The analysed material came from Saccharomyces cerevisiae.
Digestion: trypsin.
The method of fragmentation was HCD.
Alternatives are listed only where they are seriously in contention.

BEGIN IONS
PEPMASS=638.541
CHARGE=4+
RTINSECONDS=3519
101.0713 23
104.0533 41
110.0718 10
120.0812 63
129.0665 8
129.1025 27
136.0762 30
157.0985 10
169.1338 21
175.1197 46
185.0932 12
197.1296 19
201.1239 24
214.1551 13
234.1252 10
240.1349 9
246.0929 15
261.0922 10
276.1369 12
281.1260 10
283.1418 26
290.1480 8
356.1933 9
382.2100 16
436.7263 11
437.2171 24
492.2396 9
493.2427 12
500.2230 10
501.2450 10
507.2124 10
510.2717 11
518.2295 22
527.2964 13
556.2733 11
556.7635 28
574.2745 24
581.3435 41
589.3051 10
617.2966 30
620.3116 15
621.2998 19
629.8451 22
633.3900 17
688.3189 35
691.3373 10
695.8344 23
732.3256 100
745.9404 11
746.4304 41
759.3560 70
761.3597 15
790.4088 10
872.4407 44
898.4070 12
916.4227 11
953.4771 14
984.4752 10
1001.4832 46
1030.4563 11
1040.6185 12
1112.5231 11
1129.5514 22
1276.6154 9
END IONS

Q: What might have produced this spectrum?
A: KEMEVDPSNMNFQELANHFDR
Confidence: 99%

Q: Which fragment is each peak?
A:
| m/z | ion |
|---|---|
| 101.0713 | immonium Q |
| 104.0533 | immonium M |
| 110.0718 | immonium H |
| 120.0812 | immonium F |
| 157.0985 | int PS-CO |
| 175.1197 | y1 |
| 185.0932 | int PS |
| 240.1349 | b2-H2O |
| 246.0929 | int NM |
| 261.0922 | int EM |
| 276.1369 | int FQ |
| 290.1480 | y2 |
| 436.7263 | y7 2+ |
| 437.2171 | y3 |
| 492.2396 | y8-H2O 2+ |
| 500.2230 | b4-H2O |
| 501.2450 | y8 2+ |
| 507.2124 | b9-NH3 2+ |
| 518.2295 | b4 |
| 556.7635 | y9-NH3 2+ |
| 574.2745 | y4 |
| 589.3051 | a5 |
| 617.2966 | b5 |
| 688.3189 | y5 |
| 695.8344 | y11 2+ |
| 732.3256 | b6 |
| 759.3560 | y6 |
| 761.3597 | y12 2+ |
| 872.4407 | y7 |
| 898.4070 | b8-H2O |
| 916.4227 | b8 |
| 1001.4832 | y8 |
| 1030.4563 | b9 |
| 1112.5231 | y9-NH3 |
| 1129.5514 | y9 |
| 1276.6154 | y10 |

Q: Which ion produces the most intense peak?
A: The m/z 732.3256 peak is b6, meaning the first 6 residues (KEMEVD), charge 1+.

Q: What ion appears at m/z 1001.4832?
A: The ion y8 accounts for m/z 1001.4832: the last 8 residues (ELANHFDR), charge 1+.

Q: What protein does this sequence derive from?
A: Large ribosomal subunit protein mL53 (MRPL44, P19956), residues 64 to 84.

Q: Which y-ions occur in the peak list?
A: y1, y2, y3, y4, y5, y6, y7, y8, y9, y10, y11 and y12.